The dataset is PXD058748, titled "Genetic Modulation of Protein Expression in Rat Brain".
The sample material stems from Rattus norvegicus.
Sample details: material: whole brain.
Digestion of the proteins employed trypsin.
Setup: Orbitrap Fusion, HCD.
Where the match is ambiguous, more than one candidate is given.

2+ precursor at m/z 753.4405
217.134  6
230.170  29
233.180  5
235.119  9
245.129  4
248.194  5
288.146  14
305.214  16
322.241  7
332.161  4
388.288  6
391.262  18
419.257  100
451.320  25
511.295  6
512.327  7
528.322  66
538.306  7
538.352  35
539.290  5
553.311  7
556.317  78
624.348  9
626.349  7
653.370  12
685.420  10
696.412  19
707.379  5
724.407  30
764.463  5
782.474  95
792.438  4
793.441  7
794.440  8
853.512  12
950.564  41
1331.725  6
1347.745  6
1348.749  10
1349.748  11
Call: (tmtpro)-NHPAPFSK(tmtpro)
Reliability: 0.99
Mods: a TMTpro tag on the N-terminus and a TMTpro tag on K8
Elemental formula: C57[13C]14H110N14[15N]4O17
Error: +1.1 ppm
Cleavages seen: 7 of 7
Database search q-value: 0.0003
Residues the ladder does not order: none
Fragment ions: y1 451.32 | y2 538.35 | y3 685.42 | y4 782.47 | y5 853.51 | y6 950.56 | b1 419.26 | b2 556.32 | b3 653.37 | b4 724.41 | y4-H2O 764.46 | b2-H2O 538.31 | b2-NH3 539.29 | b4-NH3 707.38 | a1 391.26 | a2 528.32 | a4 696.41 | internal-PF-CO 217.13 | internal-HP 235.12 | internal-PF 245.13 | internal-PFS 332.16 | tag ion 305.21